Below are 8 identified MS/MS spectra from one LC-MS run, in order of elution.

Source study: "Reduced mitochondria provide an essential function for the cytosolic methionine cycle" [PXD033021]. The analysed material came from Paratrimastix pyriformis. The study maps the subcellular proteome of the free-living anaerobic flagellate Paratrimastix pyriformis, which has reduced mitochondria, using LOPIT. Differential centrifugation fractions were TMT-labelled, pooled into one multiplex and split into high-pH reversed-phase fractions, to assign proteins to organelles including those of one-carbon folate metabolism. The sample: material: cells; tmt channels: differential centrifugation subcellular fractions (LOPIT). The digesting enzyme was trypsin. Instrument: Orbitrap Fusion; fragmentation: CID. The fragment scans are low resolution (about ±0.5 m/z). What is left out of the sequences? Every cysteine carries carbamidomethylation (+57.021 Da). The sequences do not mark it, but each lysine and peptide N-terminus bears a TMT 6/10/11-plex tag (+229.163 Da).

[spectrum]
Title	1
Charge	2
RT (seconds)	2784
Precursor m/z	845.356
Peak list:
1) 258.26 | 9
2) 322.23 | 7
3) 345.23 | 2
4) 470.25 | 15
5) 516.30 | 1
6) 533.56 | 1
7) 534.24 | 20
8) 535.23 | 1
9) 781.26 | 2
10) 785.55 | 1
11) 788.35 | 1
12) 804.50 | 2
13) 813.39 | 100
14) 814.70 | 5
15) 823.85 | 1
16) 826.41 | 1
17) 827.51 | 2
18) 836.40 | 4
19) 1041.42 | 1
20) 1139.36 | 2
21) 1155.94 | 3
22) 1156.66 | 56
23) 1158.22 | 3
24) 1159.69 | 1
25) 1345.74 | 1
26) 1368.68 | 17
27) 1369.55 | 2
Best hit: DASYCSQDPDM[+15.9949]R
Confidence: fairly high, 90%
Close rivals: -
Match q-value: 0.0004
Fragment assignments:
| m/z | ion |
|---|---|
| 322.23 | y2 |
| 534.24 | y4 |
| 535.23 | y4+i |
| 836.40 | p-H2O^2 |
| 1156.66 | b8 |
| 1368.68 | b10 |
| 1369.55 | b10+i |

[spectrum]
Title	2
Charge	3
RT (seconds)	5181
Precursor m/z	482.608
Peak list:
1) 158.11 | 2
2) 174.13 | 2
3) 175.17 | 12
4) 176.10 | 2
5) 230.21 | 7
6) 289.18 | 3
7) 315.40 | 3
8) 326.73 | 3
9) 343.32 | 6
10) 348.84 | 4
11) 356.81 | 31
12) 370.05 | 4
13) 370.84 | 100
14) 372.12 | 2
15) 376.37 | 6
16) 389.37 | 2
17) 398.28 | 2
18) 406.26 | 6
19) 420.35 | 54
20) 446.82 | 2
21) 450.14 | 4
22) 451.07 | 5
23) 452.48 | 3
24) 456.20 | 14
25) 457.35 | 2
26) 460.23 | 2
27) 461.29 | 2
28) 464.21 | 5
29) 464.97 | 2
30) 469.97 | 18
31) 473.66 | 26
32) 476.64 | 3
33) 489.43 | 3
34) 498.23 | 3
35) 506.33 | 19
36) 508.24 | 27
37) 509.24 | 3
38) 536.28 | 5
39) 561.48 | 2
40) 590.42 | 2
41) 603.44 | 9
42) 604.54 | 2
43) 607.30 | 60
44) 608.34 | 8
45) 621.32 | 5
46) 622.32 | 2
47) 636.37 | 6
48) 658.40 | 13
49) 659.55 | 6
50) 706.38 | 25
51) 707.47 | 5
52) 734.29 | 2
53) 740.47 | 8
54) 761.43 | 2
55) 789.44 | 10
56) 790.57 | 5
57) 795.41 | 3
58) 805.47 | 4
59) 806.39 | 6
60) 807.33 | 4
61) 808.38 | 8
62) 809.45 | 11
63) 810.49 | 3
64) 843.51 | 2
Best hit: LYPHVVGFER
Confidence: high, 99%
Close rivals: -
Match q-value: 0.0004
Fragment assignments:
| m/z | ion |
|---|---|
| 158.11 | y1-NH3 |
| 175.17 | y1 |
| 343.32 | b1 |
| 370.84 | b4^2 |
| 420.35 | b5^2 |
| 469.97 | b6^2 |
| 506.33 | b2 |
| 508.24 | y4 |
| 509.24 | y4+i |
| 603.44 | b3 |
| 604.54 | b3+i |
| 607.30 | y5 |
| 608.34 | y5+i |
| 636.37 | b9^2 |
| 706.38 | y6 |
| 707.47 | y6+i |
| 740.47 | b4 |
| 843.51 | y7 |

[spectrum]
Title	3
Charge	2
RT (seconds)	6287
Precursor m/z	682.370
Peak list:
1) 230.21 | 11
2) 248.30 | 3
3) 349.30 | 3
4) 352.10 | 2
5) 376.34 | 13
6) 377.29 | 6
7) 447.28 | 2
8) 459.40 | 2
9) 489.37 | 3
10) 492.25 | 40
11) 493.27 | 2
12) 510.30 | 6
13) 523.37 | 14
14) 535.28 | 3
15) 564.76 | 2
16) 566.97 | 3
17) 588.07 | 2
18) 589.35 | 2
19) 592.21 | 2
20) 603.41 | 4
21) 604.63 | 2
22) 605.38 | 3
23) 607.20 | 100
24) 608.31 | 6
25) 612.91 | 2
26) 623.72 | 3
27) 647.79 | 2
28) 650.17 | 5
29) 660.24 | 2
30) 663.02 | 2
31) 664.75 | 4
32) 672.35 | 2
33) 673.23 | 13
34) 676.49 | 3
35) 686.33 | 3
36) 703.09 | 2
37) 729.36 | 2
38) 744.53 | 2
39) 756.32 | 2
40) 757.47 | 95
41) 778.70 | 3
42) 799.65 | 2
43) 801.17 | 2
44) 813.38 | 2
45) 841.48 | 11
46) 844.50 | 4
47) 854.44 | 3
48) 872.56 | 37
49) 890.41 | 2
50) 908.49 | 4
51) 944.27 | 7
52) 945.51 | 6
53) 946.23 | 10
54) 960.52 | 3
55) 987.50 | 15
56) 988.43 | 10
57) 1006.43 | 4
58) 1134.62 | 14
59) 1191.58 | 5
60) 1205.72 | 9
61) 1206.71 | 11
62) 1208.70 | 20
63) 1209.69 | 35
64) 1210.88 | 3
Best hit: FDDAYFK
Confidence: high, 99%
Close rivals: -
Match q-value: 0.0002
Fragment assignments:
| m/z | ion |
|---|---|
| 349.30 | a1 |
| 376.34 | y1 |
| 377.29 | b1 |
| 492.25 | b2 |
| 493.27 | b2+i |
| 523.37 | y2 |
| 589.35 | b3-H2O |
| 607.20 | b3 |
| 608.31 | b3+i |
| 660.24 | b4-H2O |
| 673.23 | p-H2O^2 |
| 686.33 | y3 |
| 757.47 | y4 |
| 813.38 | a5 |
| 841.48 | b5 |
| 854.44 | y5-H2O |
| 872.56 | y5 |
| 960.52 | a6 |
| 987.50 | y6 |

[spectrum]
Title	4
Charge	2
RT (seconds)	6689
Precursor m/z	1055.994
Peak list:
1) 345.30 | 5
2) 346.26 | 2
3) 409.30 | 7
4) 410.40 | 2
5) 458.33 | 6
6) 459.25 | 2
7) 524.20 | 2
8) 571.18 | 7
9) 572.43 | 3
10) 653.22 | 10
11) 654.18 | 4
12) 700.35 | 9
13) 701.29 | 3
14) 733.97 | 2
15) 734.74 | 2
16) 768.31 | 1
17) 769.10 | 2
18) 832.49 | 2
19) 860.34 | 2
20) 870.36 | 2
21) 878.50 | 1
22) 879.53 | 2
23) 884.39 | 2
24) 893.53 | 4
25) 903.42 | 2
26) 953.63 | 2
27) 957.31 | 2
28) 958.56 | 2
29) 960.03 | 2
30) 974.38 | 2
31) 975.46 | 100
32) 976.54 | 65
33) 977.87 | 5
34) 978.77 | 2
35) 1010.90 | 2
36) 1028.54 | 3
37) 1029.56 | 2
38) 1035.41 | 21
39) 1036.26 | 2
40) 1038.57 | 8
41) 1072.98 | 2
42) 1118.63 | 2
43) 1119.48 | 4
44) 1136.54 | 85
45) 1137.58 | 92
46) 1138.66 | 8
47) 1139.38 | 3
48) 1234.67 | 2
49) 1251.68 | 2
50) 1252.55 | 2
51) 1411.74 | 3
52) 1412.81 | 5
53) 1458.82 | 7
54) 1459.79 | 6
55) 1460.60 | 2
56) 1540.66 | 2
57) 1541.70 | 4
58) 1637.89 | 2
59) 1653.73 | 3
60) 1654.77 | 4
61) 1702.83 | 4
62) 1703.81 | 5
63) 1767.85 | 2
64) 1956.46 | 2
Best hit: DILECDPGLTDEDYAR
Confidence: high, 99%
Close rivals: -
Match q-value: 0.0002
Fragment assignments:
| m/z | ion |
|---|---|
| 345.30 | b1 |
| 409.30 | y3 |
| 410.40 | y3+i |
| 458.33 | b2 |
| 459.25 | b2+i |
| 571.18 | b3 |
| 653.22 | y5 |
| 654.18 | y5+i |
| 700.35 | b4 |
| 701.29 | b4+i |
| 768.31 | y6 |
| 860.34 | b5 |
| 975.46 | b6 |
| 976.54 | b6+i |
| 1118.63 | y10-H2O |
| 1119.48 | y10-NH3 |
| 1136.54 | y10 |
| 1251.68 | y11 |
| 1252.55 | y11+i |
| 1411.74 | y12 |
| 1458.82 | b11 |
| 1459.79 | b11+i |
| 1540.66 | y13 |
| 1653.73 | y14 |
| 1702.83 | b13 |
| 1703.81 | b13+i |

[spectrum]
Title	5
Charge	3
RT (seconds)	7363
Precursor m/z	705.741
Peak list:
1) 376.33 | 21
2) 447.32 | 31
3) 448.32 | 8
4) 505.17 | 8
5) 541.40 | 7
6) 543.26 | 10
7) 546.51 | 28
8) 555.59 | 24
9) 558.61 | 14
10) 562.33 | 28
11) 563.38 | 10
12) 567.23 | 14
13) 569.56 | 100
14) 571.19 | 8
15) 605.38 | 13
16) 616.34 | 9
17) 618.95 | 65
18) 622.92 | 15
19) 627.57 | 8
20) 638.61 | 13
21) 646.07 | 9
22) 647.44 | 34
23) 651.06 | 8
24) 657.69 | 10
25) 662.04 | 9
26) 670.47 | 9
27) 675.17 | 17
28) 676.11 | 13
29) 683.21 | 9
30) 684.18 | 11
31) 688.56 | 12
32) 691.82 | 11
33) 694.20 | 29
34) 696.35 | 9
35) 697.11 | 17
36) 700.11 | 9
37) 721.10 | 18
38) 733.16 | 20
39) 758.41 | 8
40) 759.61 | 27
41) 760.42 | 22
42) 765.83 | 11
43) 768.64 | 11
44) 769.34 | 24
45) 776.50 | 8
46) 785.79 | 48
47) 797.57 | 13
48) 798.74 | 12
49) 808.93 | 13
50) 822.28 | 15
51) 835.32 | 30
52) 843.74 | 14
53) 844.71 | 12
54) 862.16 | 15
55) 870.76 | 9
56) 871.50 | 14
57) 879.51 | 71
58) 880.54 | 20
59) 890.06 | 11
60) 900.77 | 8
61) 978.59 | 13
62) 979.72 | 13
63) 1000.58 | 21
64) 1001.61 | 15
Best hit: VLVCGLEHVGFEVAK
Confidence: high, 99%
Close rivals: -
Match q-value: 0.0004
Fragment assignments:
| m/z | ion |
|---|---|
| 376.33 | y1 |
| 447.32 | y2 |
| 448.32 | y2+i |
| 541.40 | b3 |
| 546.51 | y3 |
| 558.61 | y8^2 or y13^3 |
| 569.56 | b8^2 |
| 618.95 | b9^2 |
| 622.92 | y9^2 |
| 647.44 | b10^2 |
| 721.10 | b11^2 |
| 758.41 | b5 |
| 776.50 | b12-H2O^2 |
| 785.79 | b12^2 |
| 870.76 | b14^2 |
| 871.50 | b6 |
| 879.51 | y6 |
| 880.54 | y6+i |
| 978.59 | y7 |
| 1000.58 | b7 |
| 1001.61 | b7+i |

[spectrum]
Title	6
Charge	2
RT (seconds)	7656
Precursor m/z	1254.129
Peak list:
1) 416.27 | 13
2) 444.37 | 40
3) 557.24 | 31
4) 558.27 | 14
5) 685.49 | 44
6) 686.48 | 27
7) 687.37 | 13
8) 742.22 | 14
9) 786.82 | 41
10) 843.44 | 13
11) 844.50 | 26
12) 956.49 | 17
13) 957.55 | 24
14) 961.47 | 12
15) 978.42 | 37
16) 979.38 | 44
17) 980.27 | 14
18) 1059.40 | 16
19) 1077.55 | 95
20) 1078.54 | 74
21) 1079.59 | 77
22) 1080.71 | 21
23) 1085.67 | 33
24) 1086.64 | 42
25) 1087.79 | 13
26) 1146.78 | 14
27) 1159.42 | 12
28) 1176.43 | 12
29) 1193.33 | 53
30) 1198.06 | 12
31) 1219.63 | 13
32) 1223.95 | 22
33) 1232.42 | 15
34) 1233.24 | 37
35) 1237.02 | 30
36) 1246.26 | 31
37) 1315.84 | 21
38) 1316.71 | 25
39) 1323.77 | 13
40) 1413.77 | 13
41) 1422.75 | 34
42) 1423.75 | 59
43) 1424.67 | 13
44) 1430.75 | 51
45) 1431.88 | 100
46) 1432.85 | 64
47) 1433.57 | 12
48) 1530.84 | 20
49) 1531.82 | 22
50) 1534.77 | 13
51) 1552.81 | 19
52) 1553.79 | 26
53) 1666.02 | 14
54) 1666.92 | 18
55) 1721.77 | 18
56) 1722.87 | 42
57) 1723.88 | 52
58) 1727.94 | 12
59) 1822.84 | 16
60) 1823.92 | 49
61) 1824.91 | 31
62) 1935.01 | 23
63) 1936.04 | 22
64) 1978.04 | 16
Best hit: DVLQTGLETEDVGASTMGELGR
Confidence: fairly high, 90%
Close rivals: -
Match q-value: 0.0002
Fragment assignments:
| m/z | ion |
|---|---|
| 416.27 | a2 |
| 444.37 | b2 |
| 685.49 | b4 |
| 843.44 | b6 |
| 956.49 | b7 |
| 961.47 | y10-NH3 |
| 978.42 | y10 |
| 1077.55 | y11 |
| 1078.54 | y11+i |
| 1085.67 | b8 |
| 1315.84 | b10 |
| 1413.77 | b11-NH3 |
| 1422.75 | y14 |
| 1430.75 | b11 |
| 1534.77 | y15-NH3 |
| 1721.77 | y17 |
| 1727.94 | b15-NH3 |
| 1822.84 | y18 |

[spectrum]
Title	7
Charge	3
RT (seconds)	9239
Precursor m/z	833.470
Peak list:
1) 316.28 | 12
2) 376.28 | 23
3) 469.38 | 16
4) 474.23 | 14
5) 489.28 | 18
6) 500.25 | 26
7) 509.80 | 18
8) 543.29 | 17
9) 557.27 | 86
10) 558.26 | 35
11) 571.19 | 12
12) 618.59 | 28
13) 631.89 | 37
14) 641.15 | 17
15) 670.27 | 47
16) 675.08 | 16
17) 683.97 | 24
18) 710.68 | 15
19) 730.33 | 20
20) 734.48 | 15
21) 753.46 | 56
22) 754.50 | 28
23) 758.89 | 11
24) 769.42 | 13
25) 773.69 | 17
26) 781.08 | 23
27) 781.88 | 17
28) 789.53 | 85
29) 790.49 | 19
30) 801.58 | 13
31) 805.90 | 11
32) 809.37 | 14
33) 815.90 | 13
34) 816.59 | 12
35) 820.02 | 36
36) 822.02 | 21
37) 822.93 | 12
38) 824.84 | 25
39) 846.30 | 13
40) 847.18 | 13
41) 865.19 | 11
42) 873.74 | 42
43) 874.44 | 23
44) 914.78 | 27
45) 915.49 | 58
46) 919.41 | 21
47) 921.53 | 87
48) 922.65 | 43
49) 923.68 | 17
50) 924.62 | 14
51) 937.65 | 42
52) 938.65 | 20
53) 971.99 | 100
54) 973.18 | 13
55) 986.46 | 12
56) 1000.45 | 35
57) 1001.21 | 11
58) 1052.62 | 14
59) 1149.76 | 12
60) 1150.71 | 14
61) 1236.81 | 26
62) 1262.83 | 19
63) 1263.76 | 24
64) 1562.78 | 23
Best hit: LAEPLPAPMSPLDPAVLGPVER
Confidence: high, 99%
Close rivals: -
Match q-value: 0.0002
Fragment assignments:
| m/z | ion |
|---|---|
| 469.38 | y9^2 |
| 500.25 | y4 |
| 543.29 | b3 |
| 557.27 | y5 |
| 558.26 | y5+i |
| 631.89 | y12^2 |
| 670.27 | y6 |
| 753.46 | b5 |
| 754.50 | b5+i |
| 769.42 | y7 |
| 789.53 | y15^2 |
| 815.90 | y16-H2O^2 |
| 824.84 | y16^2 |
| 873.74 | y17^2 |
| 915.49 | b16^2 |
| 921.53 | b7 |
| 922.65 | b7+i |
| 937.65 | y9 |
| 938.65 | y9+i |
| 971.99 | b17^2 |
| 1000.45 | b18^2 |
| 1052.62 | y10 |
| 1149.76 | b9 |
| 1262.83 | y12 |

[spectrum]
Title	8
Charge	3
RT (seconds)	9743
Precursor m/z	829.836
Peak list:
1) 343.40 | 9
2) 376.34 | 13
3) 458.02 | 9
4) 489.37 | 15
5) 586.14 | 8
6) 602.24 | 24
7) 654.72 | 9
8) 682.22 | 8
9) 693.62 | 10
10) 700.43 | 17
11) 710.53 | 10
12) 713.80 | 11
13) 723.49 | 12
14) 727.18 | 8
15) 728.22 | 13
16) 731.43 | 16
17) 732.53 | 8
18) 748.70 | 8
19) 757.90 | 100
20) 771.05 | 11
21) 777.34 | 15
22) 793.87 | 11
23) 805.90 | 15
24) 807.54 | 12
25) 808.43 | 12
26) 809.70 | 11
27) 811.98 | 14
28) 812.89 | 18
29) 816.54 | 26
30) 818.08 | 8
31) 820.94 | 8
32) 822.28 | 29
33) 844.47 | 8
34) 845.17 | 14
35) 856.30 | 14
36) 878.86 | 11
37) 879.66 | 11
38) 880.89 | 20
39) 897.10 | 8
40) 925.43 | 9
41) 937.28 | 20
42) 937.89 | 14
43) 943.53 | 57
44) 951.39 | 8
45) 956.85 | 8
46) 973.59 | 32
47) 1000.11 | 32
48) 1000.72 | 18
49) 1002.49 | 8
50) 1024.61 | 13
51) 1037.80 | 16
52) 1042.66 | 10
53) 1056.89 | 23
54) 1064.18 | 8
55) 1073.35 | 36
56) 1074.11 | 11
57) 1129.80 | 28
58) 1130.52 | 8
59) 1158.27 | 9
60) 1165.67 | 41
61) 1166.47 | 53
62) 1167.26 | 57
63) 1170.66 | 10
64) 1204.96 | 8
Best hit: LAAELESVKDELELLK
Confidence: high, 99%
Close rivals: -
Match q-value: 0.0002
Fragment assignments:
| m/z | ion |
|---|---|
| 376.34 | y1 |
| 489.37 | y2 |
| 700.43 | b9^2 |
| 723.49 | y8^2 |
| 731.43 | y4 |
| 732.53 | y4+i |
| 757.90 | b10^2 |
| 816.54 | y10^2 |
| 844.47 | y5 |
| 937.89 | y12^2 |
| 943.53 | b7 or b13^2 |
| 973.59 | y6 |
| 1000.11 | b14^2 |
| 1002.49 | y13^2 |
| 1024.61 | b8-H2O |
| 1037.80 | y14^2 |
| 1042.66 | b8 |
| 1056.89 | b15^2 |
| 1064.18 | y15-H2O^2 |
| 1073.35 | y15^2 |